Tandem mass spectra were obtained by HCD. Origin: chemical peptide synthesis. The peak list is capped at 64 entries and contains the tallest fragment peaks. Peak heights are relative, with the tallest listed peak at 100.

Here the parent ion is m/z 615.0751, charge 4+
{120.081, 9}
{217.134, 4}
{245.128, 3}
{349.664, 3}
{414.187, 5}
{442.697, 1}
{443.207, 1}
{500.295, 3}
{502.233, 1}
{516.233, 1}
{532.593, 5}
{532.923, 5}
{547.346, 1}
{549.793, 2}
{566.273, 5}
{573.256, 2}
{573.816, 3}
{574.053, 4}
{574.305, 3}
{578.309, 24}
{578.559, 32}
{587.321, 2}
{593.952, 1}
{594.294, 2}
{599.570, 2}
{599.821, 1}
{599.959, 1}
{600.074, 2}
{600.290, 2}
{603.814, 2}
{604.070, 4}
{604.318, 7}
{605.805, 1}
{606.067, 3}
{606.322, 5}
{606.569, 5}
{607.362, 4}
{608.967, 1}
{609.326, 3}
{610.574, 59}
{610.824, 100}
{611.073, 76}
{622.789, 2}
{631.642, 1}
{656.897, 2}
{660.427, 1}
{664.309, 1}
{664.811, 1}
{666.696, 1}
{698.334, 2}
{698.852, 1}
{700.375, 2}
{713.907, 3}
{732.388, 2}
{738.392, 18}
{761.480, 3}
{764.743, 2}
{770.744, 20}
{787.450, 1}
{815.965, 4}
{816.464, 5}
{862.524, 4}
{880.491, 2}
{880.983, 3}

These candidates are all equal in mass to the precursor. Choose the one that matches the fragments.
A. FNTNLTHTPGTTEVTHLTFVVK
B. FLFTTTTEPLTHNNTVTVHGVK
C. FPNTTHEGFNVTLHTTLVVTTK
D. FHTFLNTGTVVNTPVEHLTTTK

Answer: C (FPNTTHEGFNVTLHTTLVVTTK). Looking at matched b and y ions, we get 1 for A, 1 for B, 27 for C and 2 for D.

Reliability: 0.99
Peak identities:
547.35,y5
660.43,y6
761.48,y7
862.52,y8
500.30,y9^2
607.36,y11^2
656.90,y12^2
713.91,y13^2
787.45,y14^2
815.97,y15^2
880.49,y16^2
587.32,y16^3
666.70,y18^3
700.38,y19^3
738.39,y20^3
770.74,y21^3
578.31,y21^4
245.13,b2
698.33,b6
349.66,b6^2
414.19,b7^2
442.70,b8^2
516.23,b9^2
573.26,b10^2
622.79,b11^2
532.59,b14^3
566.27,b15^3
599.96,b16^3
664.31,b12-18^2
664.81,b12-17^2
217.13,a2
610.57,precursor-18^4
610.82,precursor-17^4
120.08,imm. F
532.92,b14^3 isotope
578.56,y21^4 isotope
600.29,b16^3 isotope
611.07,precursor-17^4 isotope
816.46,y15^2 isotope